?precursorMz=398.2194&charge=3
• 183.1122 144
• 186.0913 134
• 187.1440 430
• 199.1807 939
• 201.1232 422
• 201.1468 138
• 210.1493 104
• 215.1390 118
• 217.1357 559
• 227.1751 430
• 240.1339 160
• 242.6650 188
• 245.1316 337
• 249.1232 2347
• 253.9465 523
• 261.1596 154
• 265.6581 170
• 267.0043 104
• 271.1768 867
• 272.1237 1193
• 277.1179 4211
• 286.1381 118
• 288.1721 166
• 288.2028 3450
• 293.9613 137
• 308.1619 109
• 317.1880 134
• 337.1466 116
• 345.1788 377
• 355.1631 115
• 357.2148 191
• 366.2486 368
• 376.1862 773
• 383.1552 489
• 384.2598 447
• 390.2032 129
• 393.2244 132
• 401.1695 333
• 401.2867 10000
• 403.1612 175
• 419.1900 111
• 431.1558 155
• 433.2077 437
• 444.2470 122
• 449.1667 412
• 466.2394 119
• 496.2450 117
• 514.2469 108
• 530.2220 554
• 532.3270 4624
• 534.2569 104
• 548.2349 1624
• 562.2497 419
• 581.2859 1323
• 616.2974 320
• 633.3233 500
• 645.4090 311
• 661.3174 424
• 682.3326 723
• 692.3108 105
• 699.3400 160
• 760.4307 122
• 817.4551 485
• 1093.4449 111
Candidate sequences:
1. FEVGDIMLIR | confident
Calculated monoisotopic mass: 1191.6322 Da
Precursor error: +3.5 ppm
Intensity explained: 78%
Protein: Purine nucleoside phosphorylase (PNP, P00491)
Organism: Homo sapiens
Interpreted peaks:
- 199.1807: int(LI-28)
- 201.1468: y(3)(2+)
- 217.1357: int(IM-28)
- 227.1751: int(LI)
- 245.1316: int(IM)
- 249.1232: a(2)
- 271.1768: y(2)-17
- 272.1237: int(VGD)
- 277.1179: b(2)
- 286.1381: int(EVG)
- 288.2028: y(2)
- 376.1862: b(3)
- 384.2598: y(3)-17
- 401.1695: int(EVGD)
- 401.2867: y(3)
- 433.2077: b(4)
- 530.2220: b(5)-18
- 532.3270: y(4)
- 548.2349: b(5)
- 633.3233: a(6)
- 645.4090: y(5)
- 661.3174: b(6)
- 760.4307: y(6)
- 817.4551: y(7)

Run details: Organism: Homo sapiens. Sample conditions: material: exosomes (extracellular vesicles) from AML blasts; clinical group: acute myeloid leukemia; method: LC-MS/MS, Q Exactive. Proteins were cut into peptides with trypsin. Fragmentation: HCD.